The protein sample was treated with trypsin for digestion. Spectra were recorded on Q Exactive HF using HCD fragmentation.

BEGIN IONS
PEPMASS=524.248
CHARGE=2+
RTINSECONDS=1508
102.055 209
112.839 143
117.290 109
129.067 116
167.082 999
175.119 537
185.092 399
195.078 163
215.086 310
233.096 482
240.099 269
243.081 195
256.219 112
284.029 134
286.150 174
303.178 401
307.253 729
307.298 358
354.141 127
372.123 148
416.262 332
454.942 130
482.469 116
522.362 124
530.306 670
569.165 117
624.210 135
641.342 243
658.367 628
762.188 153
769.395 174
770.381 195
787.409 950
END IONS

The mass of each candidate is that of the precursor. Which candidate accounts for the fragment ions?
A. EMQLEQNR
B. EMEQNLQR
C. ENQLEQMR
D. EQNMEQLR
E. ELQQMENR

Result: B, EMEQNLQR. How many b and y ions match? 2 for A, 6 for B, 1 for C, 2 for D and 1 for E.

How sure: 0.99
Labelled peaks: {"a1": 102.055, "y1": 175.119, "a2": 233.096, "b2-18": 243.081, "y2-17": 286.150, "y2": 303.178, "b3-18": 372.123, "y3": 416.262, "y4": 530.306, "y5-17": 641.342, "y5": 658.367, "y6-18": 769.395, "y6-17": 770.381, "y6": 787.409}